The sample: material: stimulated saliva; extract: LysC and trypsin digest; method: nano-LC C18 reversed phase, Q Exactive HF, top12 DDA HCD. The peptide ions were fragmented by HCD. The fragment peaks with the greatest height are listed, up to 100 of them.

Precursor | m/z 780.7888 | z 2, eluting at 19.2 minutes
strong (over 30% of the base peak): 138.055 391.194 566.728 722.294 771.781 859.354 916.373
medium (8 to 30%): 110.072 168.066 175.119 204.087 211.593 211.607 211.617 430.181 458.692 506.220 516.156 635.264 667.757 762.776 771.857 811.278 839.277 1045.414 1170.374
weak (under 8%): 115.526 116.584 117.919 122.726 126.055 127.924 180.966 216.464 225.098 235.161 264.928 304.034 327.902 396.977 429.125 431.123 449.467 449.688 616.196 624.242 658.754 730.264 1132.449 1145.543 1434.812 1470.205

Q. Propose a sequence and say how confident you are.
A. {"(pyro)-QDSDSEGHSEDSER": 0.99}

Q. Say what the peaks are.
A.
110.072  Imm-H
175.119  y1
225.098  internal HS
391.194  y3
429.125  b4
430.181  y7²⁺
449.688  y8-H2O²⁺
458.692  y8²⁺
506.220  y4
516.156  b5
566.728  y10²⁺
624.242  y11²⁺
635.264  y5
658.754  y12-H2O²⁺
667.757  y12²⁺
722.294  y6
771.781  precursor-H2O²⁺
839.277  b8
859.354  y7
916.373  y8
1045.414  y9
1132.449  y10
1170.374  b11

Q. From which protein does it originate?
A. Filaggrin (FLG, P20930), residues 948 to 961.

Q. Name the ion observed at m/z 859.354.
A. The peak at m/z 859.354 is assigned to y7, which represents the last 7 residues (HSEDSER), charge 1+.

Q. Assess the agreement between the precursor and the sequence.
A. The expected m/z is 780.7877, making the error +1.4 ppm.

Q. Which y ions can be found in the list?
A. y1, y3, y4, y5, y6, y7, y8, y9, y10, y11 and y12.